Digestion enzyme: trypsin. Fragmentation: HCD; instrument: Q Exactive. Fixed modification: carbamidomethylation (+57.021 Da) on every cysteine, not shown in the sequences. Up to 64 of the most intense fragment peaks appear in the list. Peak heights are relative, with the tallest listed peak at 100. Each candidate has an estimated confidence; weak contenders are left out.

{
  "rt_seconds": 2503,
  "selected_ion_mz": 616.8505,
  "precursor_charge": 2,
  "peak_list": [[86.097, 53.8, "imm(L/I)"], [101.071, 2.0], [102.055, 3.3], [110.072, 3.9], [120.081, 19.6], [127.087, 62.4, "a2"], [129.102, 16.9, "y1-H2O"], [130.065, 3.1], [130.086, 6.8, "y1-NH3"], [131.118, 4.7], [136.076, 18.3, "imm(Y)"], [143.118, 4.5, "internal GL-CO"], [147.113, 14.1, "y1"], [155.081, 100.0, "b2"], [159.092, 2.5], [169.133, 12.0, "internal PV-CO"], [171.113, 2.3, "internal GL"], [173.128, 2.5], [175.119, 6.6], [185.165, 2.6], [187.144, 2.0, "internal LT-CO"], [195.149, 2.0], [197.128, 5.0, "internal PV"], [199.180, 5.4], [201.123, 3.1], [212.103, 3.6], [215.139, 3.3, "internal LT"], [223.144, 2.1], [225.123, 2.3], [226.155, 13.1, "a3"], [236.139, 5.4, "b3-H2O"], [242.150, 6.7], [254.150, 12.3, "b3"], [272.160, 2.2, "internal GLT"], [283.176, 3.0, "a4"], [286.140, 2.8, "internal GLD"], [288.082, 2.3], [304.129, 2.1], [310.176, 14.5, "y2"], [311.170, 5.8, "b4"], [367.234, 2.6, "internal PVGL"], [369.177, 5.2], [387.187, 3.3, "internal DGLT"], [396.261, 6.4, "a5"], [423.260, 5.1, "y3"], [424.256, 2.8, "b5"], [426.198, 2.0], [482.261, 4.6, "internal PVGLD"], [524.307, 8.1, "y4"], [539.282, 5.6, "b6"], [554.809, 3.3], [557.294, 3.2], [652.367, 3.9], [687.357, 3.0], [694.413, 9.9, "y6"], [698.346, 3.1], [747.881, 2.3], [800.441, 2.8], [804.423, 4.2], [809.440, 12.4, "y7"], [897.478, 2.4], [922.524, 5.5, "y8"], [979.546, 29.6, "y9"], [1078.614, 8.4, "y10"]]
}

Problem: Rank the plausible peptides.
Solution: {"GPVGLDGLTIYK": "almost certain, 99%"}

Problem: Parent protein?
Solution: Gamma-glutamyl phosphate reductase (proA, L7VK82, Thermoclostridium stercorarium), residues 389 to 400.